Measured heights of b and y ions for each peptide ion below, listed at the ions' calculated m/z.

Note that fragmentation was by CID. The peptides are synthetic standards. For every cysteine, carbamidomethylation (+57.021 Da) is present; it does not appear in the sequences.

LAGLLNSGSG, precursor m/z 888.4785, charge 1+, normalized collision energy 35
#1 {813.446, 83} (b9)
#2 {775.394, 55} (y9)
#3 {726.414, 32} (b8)
#4 {704.357, 100} (y8)
#5 {669.393, 63} (b7)
#6 {647.336, 18} (y7)
#7 {582.361, 54} (b6)
#8 {534.252, 74} (y6)
#9 {468.318, 26} (b5)
#10 {421.168, 31} (y5)
#11 {355.234, 19} (b4)

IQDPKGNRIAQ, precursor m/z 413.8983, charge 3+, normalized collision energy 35
#1 {658.363, 2} (y6)
#2 {563.802, 9} (y10^2)
#3 {547.309, 6} (b10^2)
#4 {511.791, 2} (b9^2)
#5 {499.773, 30} (y9^2)
#6 {442.259, 100} (y8^2)
#7 {393.733, 6} (y7^2)
#8 {357.177, 45} (b3)
#9 {244.153, 3} (y4^2)
#10 {242.150, 5} (b2)
#11 {147.076, 2} (y1)

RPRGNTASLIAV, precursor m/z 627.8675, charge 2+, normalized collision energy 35
#1 {1137.649, 1} (b11)
#2 {1098.627, 4} (y11)
#3 {1066.612, 3} (b10)
#4 {1001.574, 10} (y10)
#5 {953.528, 5} (b9)
#6 {753.411, 1} (b7)
#7 {581.327, 3} (b5)
#8 {569.328, 82} (b11^2)
#9 {533.809, 75} (b10^2)
#10 {477.267, 47} (b9^2)
#11 {467.284, 6} (b4)
#12 {420.725, 6} (b8^2)
#13 {410.262, 100} (b3)
#14 {377.209, 3} (b7^2)
#15 {341.691, 3} (b6^2)
#16 {254.161, 9} (b2)
#17 {189.123, 3} (y2)

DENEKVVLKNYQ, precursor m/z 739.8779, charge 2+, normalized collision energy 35
#1 {1332.679, 18} (b11)
#2 {1234.679, 19} (y10)
#3 {1169.616, 14} (b10)
#4 {1120.636, 8} (y9)
#5 {1055.573, 30} (b9)
#6 {991.594, 31} (y8)
#7 {927.478, 69} (b8)
#8 {863.499, 60} (y7)
#9 {814.394, 60} (b7)
#10 {764.430, 65} (y6)
#11 {715.326, 58} (b6)
#12 {682.364, 100} (y11^2)
#13 {666.843, 93} (b11^2)
#14 {665.362, 80} (y5)
#15 {617.843, 49} (y10^2)
#16 {616.257, 22} (b5)
#17 {585.312, 18} (b10^2)
#18 {560.822, 8} (y9^2)
#19 {552.278, 69} (y4)
#20 {528.290, 4} (b9^2)
#21 {496.300, 12} (y8^2)
#22 {488.162, 34} (b4)
#23 {464.243, 2} (b8^2)
#24 {432.253, 2} (y7^2)
#25 {424.183, 12} (y3)
#26 {407.701, 4} (b7^2)
#27 {382.719, 4} (y6^2)
#28 {359.120, 10} (b3)
#29 {358.167, 4} (b6^2)
#30 {310.140, 19} (y2)
#31 {245.077, 8} (b2)

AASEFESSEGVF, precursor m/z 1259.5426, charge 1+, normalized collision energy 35
#1 {1094.464, 100} (b11)
#2 {1030.436, 2} (y9)
#3 {995.395, 16} (b10)
#4 {938.374, 13} (b9)
#5 {901.394, 1} (y8)
#6 {809.331, 4} (b8)
#7 {722.299, 2} (b7)
#8 {635.267, 3} (b6)

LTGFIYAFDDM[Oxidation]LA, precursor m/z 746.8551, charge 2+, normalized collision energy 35
#1 {1290.571, 79} (b11)
#2 {1221.550, 2} (y10)
#3 {1143.536, 5} (b10)
#4 {1074.481, 15} (y9)
#5 {1028.509, 23} (b9)
#6 {961.397, 87} (y8)
#7 {913.482, 100} (b8)
#8 {798.334, 69} (y7)
#9 {766.413, 44} (b7)
#10 {727.297, 74} (y6)
#11 {695.376, 66} (b6)
#12 {580.228, 69} (y5)
#13 {532.313, 45} (b5)
#14 {465.201, 6} (y4)
#15 {419.229, 13} (b4)
#16 {350.174, 3} (y3)

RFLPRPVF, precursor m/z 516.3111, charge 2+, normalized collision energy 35
#1 {875.514, 48} (y7)
#2 {866.536, 12} (b7)
#3 {767.468, 3} (b6)
#4 {728.445, 33} (y6)
#5 {670.415, 21} (b5)
#6 {615.361, 37} (y5)
#7 {438.261, 1} (y7^2)
#8 {433.772, 100} (b7^2)
#9 {417.261, 46} (b3)
#10 {384.237, 14} (b6^2)
#11 {364.726, 1} (y6^2)
#12 {362.207, 25} (y3)
#13 {335.711, 69} (b5^2)
#14 {308.184, 2} (y5^2)
#15 {304.177, 5} (b2)
#16 {265.155, 4} (y2)
#17 {259.658, 11} (y4^2)
#18 {257.660, 2} (b4^2)
#19 {166.086, 19} (y1)

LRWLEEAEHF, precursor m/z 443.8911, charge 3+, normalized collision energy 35
#1 {827.441, 3} (b6)
#2 {761.310, 14} (y6)
#3 {698.398, 24} (b5)
#4 {632.267, 74} (y5)
#5 {608.791, 4} (y9^2)
#6 {582.793, 8} (b9^2)
#7 {569.356, 40} (b4)
#8 {530.740, 6} (y8^2)
#9 {514.264, 2} (b8^2)
#10 {503.225, 55} (y4)
#11 {456.272, 7} (b3)
#12 {449.743, 11} (b7^2)
#13 {432.188, 47} (y3)
#14 {414.224, 45} (b6^2)
#15 {381.159, 6} (y6^2)
#16 {349.703, 100} (b5^2)
#17 {316.637, 9} (y5^2)
#18 {303.145, 9} (y2)
#19 {285.182, 9} (b4^2)
#20 {270.192, 10} (b2)
#21 {252.116, 6} (y4^2)
#22 {166.086, 4} (y1)